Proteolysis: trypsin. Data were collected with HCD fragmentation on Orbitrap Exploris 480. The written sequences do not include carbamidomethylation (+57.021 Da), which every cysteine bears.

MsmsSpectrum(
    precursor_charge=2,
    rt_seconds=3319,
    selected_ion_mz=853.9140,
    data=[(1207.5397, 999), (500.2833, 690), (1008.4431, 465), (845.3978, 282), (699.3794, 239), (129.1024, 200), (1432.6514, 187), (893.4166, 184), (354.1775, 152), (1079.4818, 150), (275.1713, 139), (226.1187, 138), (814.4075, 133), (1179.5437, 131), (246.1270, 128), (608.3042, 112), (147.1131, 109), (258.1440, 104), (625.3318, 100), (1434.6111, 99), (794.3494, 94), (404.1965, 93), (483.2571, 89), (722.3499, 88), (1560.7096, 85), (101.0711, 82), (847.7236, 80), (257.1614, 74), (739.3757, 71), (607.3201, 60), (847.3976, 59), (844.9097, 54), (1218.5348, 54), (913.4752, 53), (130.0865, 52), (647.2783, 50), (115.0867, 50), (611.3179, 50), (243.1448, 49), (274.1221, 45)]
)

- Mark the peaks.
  {"y1 +K": 147.1131, "y2 +Q": 275.1713, "y4 +PQ": 500.2833, "y6 +AQ": 699.3794, "y7 +D": 814.4075, "y8 +V": 913.4752, "b5": 647.2783, "b6 +F": 794.3494, "b7 +V": 893.4166, "b8 +D": 1008.4431, "b9 +A": 1079.4818, "b10 +Q": 1207.5397, "b12 +PQ": 1432.6514, "b13 +Q": 1560.7096, "y1-H2O": 129.1024, "y1-NH3": 130.0865, "y2-H2O": 257.1614, "y2-NH3": 258.1440, "y4-NH3": 483.2571, "y5-NH3": 611.3179, "a10": 1179.5437, "p-H2O^2+": 844.9097, "p-NH3^2+": 845.3978, "int(QP)": 226.1187, "int(QPQ)": 354.1775, "imm Q": 101.0711}

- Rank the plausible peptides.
  (pyro)-QRESYFVDAQPQQK - 99%

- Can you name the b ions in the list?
  b5, b6, b7, b8, b9, b10, b12 and b13.

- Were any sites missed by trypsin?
  Missed cleavage count: 1; located after R2.

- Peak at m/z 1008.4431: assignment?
  m/z 1008.4431 is identified as b8, representing the first 8 residues (QRESYFVD), charge 1+.

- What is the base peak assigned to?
  At m/z 1207.5397: b10, corresponding to the first 10 residues (QRESYFVDAQ), charge 1+.